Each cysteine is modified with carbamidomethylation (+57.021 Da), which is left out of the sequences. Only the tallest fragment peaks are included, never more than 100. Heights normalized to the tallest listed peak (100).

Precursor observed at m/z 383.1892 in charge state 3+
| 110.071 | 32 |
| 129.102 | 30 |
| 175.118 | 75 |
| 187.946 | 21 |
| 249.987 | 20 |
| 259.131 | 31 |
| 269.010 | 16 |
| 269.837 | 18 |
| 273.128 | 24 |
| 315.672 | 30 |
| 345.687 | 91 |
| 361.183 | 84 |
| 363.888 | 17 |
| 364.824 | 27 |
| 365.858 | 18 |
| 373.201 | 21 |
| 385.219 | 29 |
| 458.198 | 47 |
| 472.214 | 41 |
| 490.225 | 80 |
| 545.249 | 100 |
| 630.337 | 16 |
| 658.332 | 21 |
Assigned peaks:
  545.249 b4
  361.183 y3
  490.225 y4
  175.118 y1
  472.214 y4-H2O
  385.219 b3
  273.128 b4²⁺
  658.332 b5
  630.337 a5
Rank 1: VRECLEADR [98%]
Modifications: only the fixed ones
Elemental formula: C45H78N16O17S
Theoretical neutral mass: 1146.5452 Da
Precursor error: +0.5 ppm
Cleavages seen: 5 of 8
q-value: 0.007
Neutral mass: 1146.546 Da
Order not shown by the fragments: V1-E3, A7-D8

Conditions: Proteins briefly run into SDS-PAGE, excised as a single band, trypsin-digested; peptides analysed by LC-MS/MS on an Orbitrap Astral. enzyme=trypsin. Data were collected on Orbitrap Astral.